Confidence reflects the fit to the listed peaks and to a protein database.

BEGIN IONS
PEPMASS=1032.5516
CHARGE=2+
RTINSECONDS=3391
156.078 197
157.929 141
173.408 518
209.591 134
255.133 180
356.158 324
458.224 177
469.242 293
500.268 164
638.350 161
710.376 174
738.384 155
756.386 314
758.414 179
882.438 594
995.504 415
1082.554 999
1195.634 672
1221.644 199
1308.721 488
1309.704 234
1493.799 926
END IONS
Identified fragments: 156.078 -> y1 +H, 356.158 -> y3 +AE, 469.242 -> y4 +L, 710.376 -> y6 +QI, 882.438 -> y8 +GD, 995.504 -> y9 +L, 1082.554 -> y10 +S, 1195.634 -> y11 +L, 1308.721 -> y12 +L, 1493.799 -> y14 +GQ, 458.224 -> b5, 756.386 -> b8 +IGQ, 738.384 -> b8-H2O
Interpretation: LAESGIGQLLSLGDQILAEH
Assignment confidence: 0.99
Molecular formula: C90H150N24O31 | Calculated mass: 2063.0899 Da | Precursor error: -0.6 ppm | Explained intensity: 75% | From protein: Ribonuclease PH (rph, A0A0D8FXU6) | Location: 222-241 | Measured neutral mass: 2063.089 Da | Cleavage: one end was not made by the enzyme | Order not shown by the fragments: L1-G5, G7-Q8, G13-D14, Q15-I16, A18-E19

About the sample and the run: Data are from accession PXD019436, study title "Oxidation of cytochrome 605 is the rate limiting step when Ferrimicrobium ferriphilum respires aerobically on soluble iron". The sample derives from Ferrimicrobium acidiphilum DSM 19497. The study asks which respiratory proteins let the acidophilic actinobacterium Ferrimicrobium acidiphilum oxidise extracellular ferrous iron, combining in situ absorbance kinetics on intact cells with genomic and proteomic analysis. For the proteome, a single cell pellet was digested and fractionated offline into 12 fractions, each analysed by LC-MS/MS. Experimental condition: strain: DSM 19497; material: cells. Proteolysis: trypsin. Which instrument and fragmentation? Orbitrap Fusion and HCD.